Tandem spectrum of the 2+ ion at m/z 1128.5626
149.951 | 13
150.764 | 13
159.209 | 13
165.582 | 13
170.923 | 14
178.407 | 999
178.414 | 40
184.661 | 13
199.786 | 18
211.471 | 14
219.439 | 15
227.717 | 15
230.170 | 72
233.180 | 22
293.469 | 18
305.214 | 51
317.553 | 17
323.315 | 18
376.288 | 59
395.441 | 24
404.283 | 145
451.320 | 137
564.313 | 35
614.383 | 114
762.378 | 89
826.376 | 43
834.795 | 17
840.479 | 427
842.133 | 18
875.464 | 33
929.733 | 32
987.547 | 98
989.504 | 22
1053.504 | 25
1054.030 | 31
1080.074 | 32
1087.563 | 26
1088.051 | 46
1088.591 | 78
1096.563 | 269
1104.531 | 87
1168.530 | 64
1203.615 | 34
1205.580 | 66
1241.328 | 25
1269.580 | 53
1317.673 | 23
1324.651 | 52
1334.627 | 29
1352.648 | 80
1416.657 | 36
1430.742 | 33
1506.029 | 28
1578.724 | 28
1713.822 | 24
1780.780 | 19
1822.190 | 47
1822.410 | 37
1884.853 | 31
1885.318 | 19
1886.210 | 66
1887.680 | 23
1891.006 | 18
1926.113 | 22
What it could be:
1. [TMTpro]-VC[Carbamidomethyl]M[Oxidation]DLNDTFPEYK[TMTpro] 99%
Modified residues: a TMTpro tag on the N-terminus, carbamidomethylation on C2, oxidation on M3 and a TMTpro tag on K13
Elemental formula: C87[13C]14H156N18[15N]4O31S2
Monoisotopic mass: 2255.1099 Da
Precursor error: +0.3 ppm
Backbone bonds with an ion: 10 of 12
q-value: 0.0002
From protein: Guanine deaminase (GDA, Q9Y2T3)
Measured neutral mass: 2255.111 Da
Order taken from the database: M3-D4, P10-E11
Annotated peaks:
| m/z | ion |
|---|---|
| 305.214 | intact tag |
| 376.288 | a1 |
| 404.283 | b1 |
| 451.320 | y1 |
| 564.313 | b2 |
| 614.383 | y2 |
| 762.378 | b4-CH4SO |
| 826.376 | b4 |
| 840.479 | y4 |
| 875.464 | b5-CH4SO |
| 987.547 | y5 |
| 989.504 | b6-CH4SO |
| 1053.504 | b6 |
| 1088.591 | y6 |
| 1096.563 | precursor-CH4SO^2 |
| 1104.531 | b7-CH4SO |
| 1168.530 | b7 |
| 1203.615 | y7 |
| 1205.580 | b8-CH4SO |
| 1269.580 | b8 |
| 1317.673 | y8 |
| 1352.648 | b9-CH4SO |
| 1416.657 | b9 |
| 1430.742 | y9 |

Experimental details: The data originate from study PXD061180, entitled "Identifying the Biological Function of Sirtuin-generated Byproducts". The material is from Homo sapiens. The sample: strain: HCT116; material: cell lysate; extract: soluble fraction after 48-58 °C heat gradient; multiplexed treatments: water control, O-acetyl-ADP-ribose, ADP-ribose, nicotinamide, NAD, AMP (1 mM each). The proteins were cleaved with trypsin. Instrument = Orbitrap Fusion Lumos; fragmentation = HCD.